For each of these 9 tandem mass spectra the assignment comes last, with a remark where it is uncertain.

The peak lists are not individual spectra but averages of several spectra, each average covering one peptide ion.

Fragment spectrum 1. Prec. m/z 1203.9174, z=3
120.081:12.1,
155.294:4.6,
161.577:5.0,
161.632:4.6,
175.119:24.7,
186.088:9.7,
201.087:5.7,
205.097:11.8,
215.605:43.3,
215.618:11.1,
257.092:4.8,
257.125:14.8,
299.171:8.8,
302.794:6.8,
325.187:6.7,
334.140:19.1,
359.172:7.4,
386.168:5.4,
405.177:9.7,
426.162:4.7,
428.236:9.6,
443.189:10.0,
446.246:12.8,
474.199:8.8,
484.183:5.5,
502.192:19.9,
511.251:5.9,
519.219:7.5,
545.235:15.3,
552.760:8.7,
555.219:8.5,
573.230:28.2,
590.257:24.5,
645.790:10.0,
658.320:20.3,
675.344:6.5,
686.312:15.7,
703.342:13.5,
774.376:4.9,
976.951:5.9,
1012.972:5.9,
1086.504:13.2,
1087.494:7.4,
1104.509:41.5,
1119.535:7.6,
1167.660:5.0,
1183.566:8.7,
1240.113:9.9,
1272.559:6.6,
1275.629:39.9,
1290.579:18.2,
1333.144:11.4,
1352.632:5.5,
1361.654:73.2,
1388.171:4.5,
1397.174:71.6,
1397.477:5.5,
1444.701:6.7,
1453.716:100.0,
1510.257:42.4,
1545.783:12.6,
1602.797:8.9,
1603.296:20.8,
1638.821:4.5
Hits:
1. FGEAN(deam)AILAGDALQTLAFSILSDADMPEVSDRDR | 99%
Modified residues: deamidation on N5
Monoisotopic mass: 3608.7305 Da
Matched intensity: 71%
Peak labels: 120.081 immonium F; 175.119 y1+; 201.087 internal EA; 205.097 b2+; 334.140 b3+; 359.172 internal SDR; 405.177 b4+; 428.236 y3-H2O+; 446.246 y3+; 474.199 internal SDRD; 502.192 b5-H2O+; 552.760 y9++; 573.230 b6-H2O+; 645.790 y11++; 686.312 b7-H2O+; 976.951 y17++; 1086.504 y9-H2O+; 1087.494 y9-NH3+; 1104.509 y9+; 1119.535 y20++; 1183.566 y21++; 1240.113 y22++; 1272.559 y11-H2O+; 1275.629 y23++; 1290.579 y11+; 1333.144 y24++; 1361.654 y25++; 1388.171 y26-H2O++; 1397.174 y26++; 1444.701 y27-H2O++; 1453.716 y27++; 1510.257 y28++; 1545.783 y29++; 1603.296 y30++; 1638.821 y31++

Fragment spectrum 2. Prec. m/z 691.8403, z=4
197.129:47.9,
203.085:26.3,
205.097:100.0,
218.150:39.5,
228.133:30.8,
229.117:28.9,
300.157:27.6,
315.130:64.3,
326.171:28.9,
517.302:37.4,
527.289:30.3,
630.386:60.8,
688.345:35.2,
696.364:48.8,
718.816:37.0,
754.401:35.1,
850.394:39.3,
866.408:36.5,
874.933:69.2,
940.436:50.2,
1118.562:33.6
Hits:
1. GAGEIVLNMMNQDGVRNGYDLEQLK | 90%
Modified residues: none
Monoisotopic mass: 2763.3320 Da
Matched intensity: 57%
Peak labels: 228.133 internal LN; 229.117 internal DL; 300.157 internal GEI; 315.130 b4+; 517.302 y4+; 527.289 b6+; 630.386 y5+; 696.364 y12++; 754.401 b8+; 866.408 y15-NH3++; 874.933 y15++; 940.436 y16++

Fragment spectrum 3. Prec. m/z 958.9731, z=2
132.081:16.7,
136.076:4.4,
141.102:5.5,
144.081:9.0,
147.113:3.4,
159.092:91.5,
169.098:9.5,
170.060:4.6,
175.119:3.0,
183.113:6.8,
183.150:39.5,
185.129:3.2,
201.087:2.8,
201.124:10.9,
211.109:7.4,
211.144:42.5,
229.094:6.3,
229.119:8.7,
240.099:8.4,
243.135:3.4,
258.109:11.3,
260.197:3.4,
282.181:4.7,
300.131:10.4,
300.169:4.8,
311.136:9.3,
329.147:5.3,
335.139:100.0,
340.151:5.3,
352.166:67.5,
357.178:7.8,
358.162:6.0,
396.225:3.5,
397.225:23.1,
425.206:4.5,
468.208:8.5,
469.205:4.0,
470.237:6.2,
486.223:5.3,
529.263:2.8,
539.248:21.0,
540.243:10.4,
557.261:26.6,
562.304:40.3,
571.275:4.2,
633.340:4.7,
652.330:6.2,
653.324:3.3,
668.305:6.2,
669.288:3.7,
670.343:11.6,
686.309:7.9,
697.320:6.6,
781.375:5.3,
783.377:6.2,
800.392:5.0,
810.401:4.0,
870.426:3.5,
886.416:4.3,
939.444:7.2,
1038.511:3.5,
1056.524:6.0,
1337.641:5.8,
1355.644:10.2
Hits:
1. EVEQALESAVNNAPIWF | 99%
Modified residues: none
Monoisotopic mass: 1915.9316 Da
Matched intensity: 73%
Peak labels: 141.102 internal AP-CO; 159.092 immonium W; 169.098 internal AP; 183.150 internal PI-CO; 185.129 internal AL; 201.124 a2+; 211.109 b2-H2O+; 211.144 internal PI; 229.094 internal NN; 229.119 b2+; 240.099 internal EQ-H2O; 243.135 internal LE; 258.109 internal EQ; 282.181 internal API; 300.131 internal NNA; 300.169 internal IW; 311.136 internal EQA-H2O; 329.147 internal EQA; 340.151 b3-H2O+; 352.166 y2+; 357.178 internal VEQ; 358.162 b3+; 396.225 internal NAPI; 397.225 internal PIW; 468.208 b4-H2O+; 469.205 b4-H2O+ iso1; 486.223 b4+; 529.263 a5+; 539.248 b5-H2O+; 540.243 b5-H2O+ iso1; 557.261 b5+; 562.304 y4+; 633.340 y5+; 652.330 b6-H2O+; 653.324 b6-H2O+ iso1; 670.343 b6+; 781.375 b7-H2O+; 886.416 b8+; 939.444 b9-H2O+; 1038.511 b10-H2O+; 1056.524 b10+; 1337.641 b13-H2O+; 1355.644 b13+

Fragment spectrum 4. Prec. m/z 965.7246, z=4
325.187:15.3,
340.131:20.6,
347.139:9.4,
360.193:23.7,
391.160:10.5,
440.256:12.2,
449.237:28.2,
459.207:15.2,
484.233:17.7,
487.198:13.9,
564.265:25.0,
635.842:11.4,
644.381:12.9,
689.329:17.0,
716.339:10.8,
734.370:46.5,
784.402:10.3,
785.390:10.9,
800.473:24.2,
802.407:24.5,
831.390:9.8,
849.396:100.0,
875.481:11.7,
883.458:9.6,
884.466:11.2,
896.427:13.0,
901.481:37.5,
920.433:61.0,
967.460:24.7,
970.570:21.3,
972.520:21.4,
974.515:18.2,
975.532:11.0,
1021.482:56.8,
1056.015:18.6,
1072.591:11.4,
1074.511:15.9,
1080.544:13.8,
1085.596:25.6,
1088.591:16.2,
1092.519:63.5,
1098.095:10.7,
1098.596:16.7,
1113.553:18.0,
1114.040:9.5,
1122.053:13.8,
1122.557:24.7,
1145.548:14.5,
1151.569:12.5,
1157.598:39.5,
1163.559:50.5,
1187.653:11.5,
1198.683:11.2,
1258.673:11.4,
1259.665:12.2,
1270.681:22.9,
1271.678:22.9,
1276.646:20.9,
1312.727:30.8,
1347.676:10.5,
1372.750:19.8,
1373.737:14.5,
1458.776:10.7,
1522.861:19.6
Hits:
1. FAGDLGQLVAGQIMQ(deam)SPAGQTQQGQALAATAN(deam)GIDSNTK | 30%
2. FAGDLGQLVAGQIMQSPAGQTQ(deam)QGQALAATAN(deam)GIDSNTK | 20%
3. FAGDLGQLVAGQIMQSPAGQ(deam)TQQGQALAATAN(deam)GIDSNTK | 20%
4. FAGDLGQLVAGQIMQSPAGQTQQ(deam)GQALAATAN(deam)GIDSNTK | 10%
Peak labels (best match): 391.160 b4+; 449.237 y4+; 564.265 y5+; 689.329 b7+; 734.370 y7+; 784.402 b8-H2O+; 785.390 b8-NH3+; 802.407 b8+; 831.390 y8-H2O+; 849.396 y8+; 901.481 b9+; 920.433 y9+; 972.520 b10+; 1021.482 y10+; 1074.511 y11-H2O+; 1092.519 y11+; 1122.053 y23++; 1122.557 y23++ iso1; 1145.548 y12-H2O+; 1157.598 b12+; 1163.559 y12+; 1270.681 b13+; 1271.678 b13+ iso1; 1276.646 y13+; 1347.676 y14+

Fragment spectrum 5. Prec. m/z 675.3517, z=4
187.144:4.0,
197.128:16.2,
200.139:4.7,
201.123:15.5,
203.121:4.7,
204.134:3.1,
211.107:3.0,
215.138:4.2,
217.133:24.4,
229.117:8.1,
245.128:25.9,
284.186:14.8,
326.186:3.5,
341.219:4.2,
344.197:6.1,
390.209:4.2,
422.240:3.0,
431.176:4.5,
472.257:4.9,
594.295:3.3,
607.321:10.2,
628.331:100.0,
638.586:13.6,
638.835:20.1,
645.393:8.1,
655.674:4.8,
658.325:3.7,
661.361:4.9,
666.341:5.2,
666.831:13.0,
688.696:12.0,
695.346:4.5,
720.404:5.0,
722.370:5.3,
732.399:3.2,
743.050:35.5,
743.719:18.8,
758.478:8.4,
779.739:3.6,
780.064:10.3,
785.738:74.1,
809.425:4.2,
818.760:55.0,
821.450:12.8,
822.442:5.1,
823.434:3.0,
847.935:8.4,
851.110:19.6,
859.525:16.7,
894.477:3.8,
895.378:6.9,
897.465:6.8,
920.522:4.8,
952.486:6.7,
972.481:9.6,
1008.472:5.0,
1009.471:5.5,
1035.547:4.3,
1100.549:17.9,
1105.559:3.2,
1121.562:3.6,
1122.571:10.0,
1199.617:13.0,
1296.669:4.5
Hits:
1. FPVQYVNRPNLDFRGYAGTLASGR | 99%
Modified residues: none
Monoisotopic mass: 2697.3776 Da
Matched intensity: 64%
Peak labels: 187.144 internal TL-CO; 197.128 internal PV; 201.123 internal LD-CO; 215.138 internal TL; 217.133 a2+; 229.117 internal LD; 245.128 b2+; 326.186 b3-H2O+; 344.197 b3+; 390.209 y4+; 472.257 b4+; 628.331 y12++; 638.586 y23++++; 638.835 y23++++ iso1; 655.674 y18+++; 661.361 y7+; 688.696 y19+++; 722.370 b12++; 732.399 y8+; 743.050 y20+++; 785.738 y21+++; 818.760 y22+++; 847.935 y16++; 851.110 y23+++; 952.486 y10+; 1105.559 y20-NH3++

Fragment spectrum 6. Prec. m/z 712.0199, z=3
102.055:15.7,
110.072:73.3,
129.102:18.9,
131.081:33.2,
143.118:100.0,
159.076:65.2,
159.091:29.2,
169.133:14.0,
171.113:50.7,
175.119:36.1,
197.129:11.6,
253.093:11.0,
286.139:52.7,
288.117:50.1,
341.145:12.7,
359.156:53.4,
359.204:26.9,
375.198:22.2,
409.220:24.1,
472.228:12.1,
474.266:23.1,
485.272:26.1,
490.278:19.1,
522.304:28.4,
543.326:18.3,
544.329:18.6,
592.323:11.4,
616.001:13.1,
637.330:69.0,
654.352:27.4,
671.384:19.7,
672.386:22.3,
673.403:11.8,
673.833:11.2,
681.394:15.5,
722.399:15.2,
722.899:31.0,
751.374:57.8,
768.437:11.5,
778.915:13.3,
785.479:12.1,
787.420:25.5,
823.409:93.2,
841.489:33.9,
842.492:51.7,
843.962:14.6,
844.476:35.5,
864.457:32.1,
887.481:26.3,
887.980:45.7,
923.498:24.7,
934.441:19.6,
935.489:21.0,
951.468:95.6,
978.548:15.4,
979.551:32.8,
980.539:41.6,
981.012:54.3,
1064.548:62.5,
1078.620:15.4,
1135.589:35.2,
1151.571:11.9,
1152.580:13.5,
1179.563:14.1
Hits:
1. GGKLEPVSWDEALN(deam)YVAER | 90%
Modified residues: deamidation on N14
Monoisotopic mass: 2133.0378 Da
Matched intensity: 12%
Peak labels: 102.055 immonium E; 159.091 immonium W; 175.119 y1+; 375.198 y3+; 474.266 y4+; 485.272 b5+; 637.330 y5+; 681.394 b7+

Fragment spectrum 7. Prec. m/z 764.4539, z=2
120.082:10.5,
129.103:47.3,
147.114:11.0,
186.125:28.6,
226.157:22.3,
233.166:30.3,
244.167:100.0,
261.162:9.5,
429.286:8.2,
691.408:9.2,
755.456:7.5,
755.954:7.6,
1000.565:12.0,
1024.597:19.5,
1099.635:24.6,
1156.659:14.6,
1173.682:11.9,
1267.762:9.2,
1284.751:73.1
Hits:
1. FISGATRAPVVGKPK | 90%
Modified residues: none
Monoisotopic mass: 1526.8933 Da
Matched intensity: 93%
Peak labels: 120.082 immonium F; 129.103 y1-H2O+; 147.114 y1+; 186.125 internal GK; 226.157 y2-H2O+; 233.166 a2+; 244.167 y2+; 261.162 b2+; 429.286 y4+; 691.408 b14++; 755.456 p-H2O++; 755.954 p-NH3++; 1000.565 b10+; 1099.635 b11+; 1156.659 b12+; 1267.762 y13+; 1284.751 b13+

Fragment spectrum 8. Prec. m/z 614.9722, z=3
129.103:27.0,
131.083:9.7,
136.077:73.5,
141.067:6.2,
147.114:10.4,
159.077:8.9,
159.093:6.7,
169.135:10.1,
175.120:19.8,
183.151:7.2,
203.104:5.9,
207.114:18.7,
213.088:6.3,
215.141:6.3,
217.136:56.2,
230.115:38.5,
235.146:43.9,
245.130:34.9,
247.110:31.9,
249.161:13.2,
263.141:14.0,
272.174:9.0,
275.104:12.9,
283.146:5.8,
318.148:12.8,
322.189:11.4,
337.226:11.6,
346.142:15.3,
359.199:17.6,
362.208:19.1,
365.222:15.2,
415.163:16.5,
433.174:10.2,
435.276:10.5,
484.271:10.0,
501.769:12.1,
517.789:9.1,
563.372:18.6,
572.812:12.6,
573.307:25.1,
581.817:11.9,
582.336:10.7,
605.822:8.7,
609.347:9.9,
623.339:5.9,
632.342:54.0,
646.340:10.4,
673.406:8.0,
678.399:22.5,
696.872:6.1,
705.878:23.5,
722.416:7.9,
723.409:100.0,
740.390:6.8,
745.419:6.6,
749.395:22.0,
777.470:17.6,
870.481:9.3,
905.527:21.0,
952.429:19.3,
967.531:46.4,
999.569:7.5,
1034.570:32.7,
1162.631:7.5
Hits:
1. E(pyro)YASFTQEQVDKIFR | 99%
Modified residues: cyclisation to pyroglutamate on E1
Monoisotopic mass: 1841.8948 Da
Matched intensity: 49%
Peak labels: 131.083 internal AS-CO; 136.077 immonium Y; 141.067 internal AS-H2O; 159.077 internal AS; 175.120 y1+; 230.115 internal TQ; 247.110 a2+; 275.104 b2+; 318.148 a3+; 322.189 y2+; 346.142 b3+; 415.163 b4-H2O+; 433.174 b4+; 435.276 y3+; 517.789 y8++; 563.372 y4+; 572.812 y9-H2O++; 573.307 y9-NH3++; 581.817 y9++; 623.339 y10-H2O++; 632.342 y10++; 678.399 y5+; 696.872 y11-H2O++; 705.878 y11++; 740.390 y12-H2O++; 749.395 y12++; 777.470 y6+; 905.527 y7+; 1034.570 y8+; 1162.631 y9+

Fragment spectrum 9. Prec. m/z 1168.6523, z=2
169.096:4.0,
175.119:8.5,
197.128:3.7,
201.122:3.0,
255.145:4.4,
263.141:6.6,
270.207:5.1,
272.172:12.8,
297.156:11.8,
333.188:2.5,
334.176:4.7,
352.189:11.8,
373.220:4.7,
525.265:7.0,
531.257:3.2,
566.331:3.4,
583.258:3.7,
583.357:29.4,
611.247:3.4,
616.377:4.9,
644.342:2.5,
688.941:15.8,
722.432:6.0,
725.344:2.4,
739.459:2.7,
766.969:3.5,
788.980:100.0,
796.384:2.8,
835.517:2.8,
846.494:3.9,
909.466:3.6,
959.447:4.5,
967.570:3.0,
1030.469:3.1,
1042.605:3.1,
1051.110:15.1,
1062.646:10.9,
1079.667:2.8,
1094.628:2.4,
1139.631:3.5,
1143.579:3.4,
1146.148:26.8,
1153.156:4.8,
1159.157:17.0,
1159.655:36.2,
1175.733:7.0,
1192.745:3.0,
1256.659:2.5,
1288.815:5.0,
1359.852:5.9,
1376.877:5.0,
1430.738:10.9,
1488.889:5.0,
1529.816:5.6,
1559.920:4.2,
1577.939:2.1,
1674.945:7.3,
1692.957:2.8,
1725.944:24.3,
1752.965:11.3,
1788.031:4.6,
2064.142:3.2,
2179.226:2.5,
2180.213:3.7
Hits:
1. FSPAQ(deam)LDAEALINLLRPLTPR | 99%
Modified residues: deamidation on Q5
Monoisotopic mass: 2335.2900 Da
Matched intensity: 56%
Peak labels: 169.096 internal PA; 175.119 y1+; 255.145 y2-NH3+; 272.172 y2+; 373.220 y3+; 566.331 y5-NH3+; 583.357 y5+; 688.941 y12++; 722.432 y6-NH3+; 739.459 y6+; 788.980 y14++; 835.517 y7-NH3+; 846.494 y15++; 1042.605 y19-H2O++; 1062.646 y9-NH3+; 1079.667 y9+; 1159.655 p-H2O++; 1175.733 y10-NH3+; 1192.745 y10+; 1288.815 y11-NH3+; 1359.852 y12-NH3+; 1376.877 y12+; 1488.889 y13-NH3+; 1559.920 y14-NH3+; 1674.945 y15-NH3+; 1788.031 y16-NH3+

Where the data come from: Species of origin: Escherichia coli. Fragmented by HCD.